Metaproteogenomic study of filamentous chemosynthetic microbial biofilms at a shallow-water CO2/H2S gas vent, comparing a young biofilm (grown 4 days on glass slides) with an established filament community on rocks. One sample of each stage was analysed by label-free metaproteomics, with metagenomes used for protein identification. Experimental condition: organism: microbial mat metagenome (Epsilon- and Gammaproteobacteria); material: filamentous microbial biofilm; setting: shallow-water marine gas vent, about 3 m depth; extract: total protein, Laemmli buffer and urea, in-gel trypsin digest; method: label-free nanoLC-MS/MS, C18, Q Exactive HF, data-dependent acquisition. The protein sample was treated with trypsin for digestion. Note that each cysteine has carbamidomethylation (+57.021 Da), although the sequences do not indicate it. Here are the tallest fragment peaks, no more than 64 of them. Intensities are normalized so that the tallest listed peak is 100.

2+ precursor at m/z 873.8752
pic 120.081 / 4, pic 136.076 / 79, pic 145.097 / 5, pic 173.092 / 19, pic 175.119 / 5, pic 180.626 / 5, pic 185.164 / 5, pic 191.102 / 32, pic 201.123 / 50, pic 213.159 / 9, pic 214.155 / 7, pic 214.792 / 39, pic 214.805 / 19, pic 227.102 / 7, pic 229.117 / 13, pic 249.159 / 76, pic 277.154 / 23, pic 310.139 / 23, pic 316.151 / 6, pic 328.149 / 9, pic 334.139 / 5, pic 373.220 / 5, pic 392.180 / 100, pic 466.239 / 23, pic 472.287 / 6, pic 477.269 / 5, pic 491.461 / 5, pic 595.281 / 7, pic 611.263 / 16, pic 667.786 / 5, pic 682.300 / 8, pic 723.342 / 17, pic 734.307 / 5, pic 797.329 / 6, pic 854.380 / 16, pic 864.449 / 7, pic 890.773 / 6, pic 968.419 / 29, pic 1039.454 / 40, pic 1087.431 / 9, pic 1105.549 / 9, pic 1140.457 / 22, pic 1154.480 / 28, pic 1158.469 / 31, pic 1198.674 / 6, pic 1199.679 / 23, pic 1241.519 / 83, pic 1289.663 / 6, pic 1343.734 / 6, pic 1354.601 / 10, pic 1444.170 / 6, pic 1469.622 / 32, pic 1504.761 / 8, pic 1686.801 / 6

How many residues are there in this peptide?
15 amino acid residues.

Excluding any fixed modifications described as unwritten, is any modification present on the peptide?
Nope.

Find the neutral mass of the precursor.
With 1.00728 as the proton mass, (m/z − 1.00728) × 2 = 1745.736 Da.

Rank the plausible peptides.
YLGICDGNMQEGSFR
Estimated confidence: 0.90
Alternatives: -

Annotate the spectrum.
136.08  imm Y
249.16  a2
968.42  y8
466.24  y4
277.15  b2
1140.46  y10
723.34  y6
854.38  y7
595.28  y5
175.12  y1
120.08  imm F

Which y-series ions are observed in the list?
y1, y4, y5, y6, y7, y8 and y10.

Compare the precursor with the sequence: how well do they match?
The m/z should be 873.8823 in theory, so the error is -8.2 ppm.

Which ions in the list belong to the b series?
b2.

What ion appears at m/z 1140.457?
The ion y10 gives the peak at m/z 1140.457; it corresponds to the last 10 residues (DGNMQEGSFR), charge 1+.